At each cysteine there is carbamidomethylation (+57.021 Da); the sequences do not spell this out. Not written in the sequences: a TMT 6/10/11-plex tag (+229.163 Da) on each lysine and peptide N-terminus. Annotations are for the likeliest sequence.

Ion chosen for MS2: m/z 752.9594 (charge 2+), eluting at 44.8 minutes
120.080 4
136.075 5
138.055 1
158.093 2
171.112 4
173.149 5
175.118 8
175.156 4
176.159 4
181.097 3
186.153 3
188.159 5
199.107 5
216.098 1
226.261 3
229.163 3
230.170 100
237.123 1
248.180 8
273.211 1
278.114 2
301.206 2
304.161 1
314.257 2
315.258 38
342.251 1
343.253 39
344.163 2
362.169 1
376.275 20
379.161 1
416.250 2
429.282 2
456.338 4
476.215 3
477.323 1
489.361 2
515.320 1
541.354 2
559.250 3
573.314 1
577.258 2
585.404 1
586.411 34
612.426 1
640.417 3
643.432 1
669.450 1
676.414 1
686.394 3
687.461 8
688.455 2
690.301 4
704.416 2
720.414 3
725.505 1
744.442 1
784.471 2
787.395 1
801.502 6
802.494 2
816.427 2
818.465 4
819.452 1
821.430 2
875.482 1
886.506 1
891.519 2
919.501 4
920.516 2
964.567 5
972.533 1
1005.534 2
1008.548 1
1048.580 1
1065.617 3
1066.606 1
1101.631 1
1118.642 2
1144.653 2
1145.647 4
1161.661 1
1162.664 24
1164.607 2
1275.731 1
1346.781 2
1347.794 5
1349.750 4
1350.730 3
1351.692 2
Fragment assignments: tag ion at 230.17 | b1 at 343.25 | a1 at 315.26 | y3 at 586.41 | y8 at 1162.66 | y1 at 376.28 | y4 at 687.46 | y5 at 801.50 | immonium Y at 136.08 | y6 at 964.57 | internal PT at 199.11 | b6 at 919.50 | b5 at 818.47 | internal PT-CO at 171.11 | y8-NH3 at 1145.65 | internal PTYN at 476.22 | internal PT-H2O at 181.10 | y7 at 1065.62 | y8-H2O at 1144.65 | y2 at 489.36 | internal PTYNT at 577.26 | b3 at 541.35 | y5-NH3 at 784.47 | internal YN at 278.11 | b4 at 704.42 | internal TYN at 379.16 | y4-H2O at 669.45 | internal PTY at 362.17 | y7-NH3 at 1048.58 | internal NT at 216.10 | precursor-NH3++ at 744.44
Best match: IPTYNTPLK (confident, 99%)
Modifications: only the fixed ones
Intensity explained: 70%
Bonds covered: 8 of 8
Protein: Kinesin-like protein KIF23 (KIF23, Q02241)
Protein positions: 733-741
Protein's organism: Homo sapiens
Precursor neutral mass: 1503.904 Da
Order taken from the database: none

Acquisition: Sample from Homo sapiens. Cell pellets lysed in SDT buffer, FASP trypsin digestion, TMT 6-plex labelling, high-pH reverse-phase fractionation, nanoLC C18 separation, Orbitrap data-dependent top10 HCD acquisition in positive mode. The sample: strain: SaOS-2; material: osteosarcoma cells; tmt mix: MST4 overexpression and empty vector control, three replicates each. Enzymatic digestion was performed using trypsin. Acquisition: HCD on Orbitrap Fusion.